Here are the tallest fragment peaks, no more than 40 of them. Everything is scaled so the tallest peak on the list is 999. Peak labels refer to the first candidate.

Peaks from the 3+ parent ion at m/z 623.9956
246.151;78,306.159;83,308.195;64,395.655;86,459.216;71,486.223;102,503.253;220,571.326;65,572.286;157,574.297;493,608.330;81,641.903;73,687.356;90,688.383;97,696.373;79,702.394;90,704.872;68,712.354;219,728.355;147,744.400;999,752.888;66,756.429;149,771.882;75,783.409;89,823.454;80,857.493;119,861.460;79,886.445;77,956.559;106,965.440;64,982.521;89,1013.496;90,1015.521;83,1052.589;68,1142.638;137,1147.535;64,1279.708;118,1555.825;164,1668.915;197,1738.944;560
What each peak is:
486.223: y4-NH3
503.253: y4
574.297: y5
728.355: b6
744.400: y7
857.493: y8
861.460: y15-NH3(2+)
956.559: y9
1013.496: b8
1142.638: y10
1279.708: y11
1738.944: y15
Peptide: MAIFQHWVLGLAQEAR
Probability: 99%
Not ruled out: nothing close
PTMs: none
Precursor error: -3.7 ppm
Matched intensity: 54%
Bonds covered: 8 of 15
Protein: Transmembrane protein 270 (Tmem270, Q6UJB9)
Residues: 40-55
Observed mass: 1868.965 Da
Residues whose order the peaks leave open: A2-Q5, G10-L11, Q13-R16

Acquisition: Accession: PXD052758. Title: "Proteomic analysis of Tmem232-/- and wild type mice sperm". The biological source of the sample is Mus musculus. Experimental condition: material: sperm from caudal epididymis; time: 8 weeks old; multiplexed genotypes: Tmem232 knockout and wild type. Digestion enzyme: trypsin. Run on timsTOF Pro. Charge deconvolution was applied to those fragments whose charge was readable.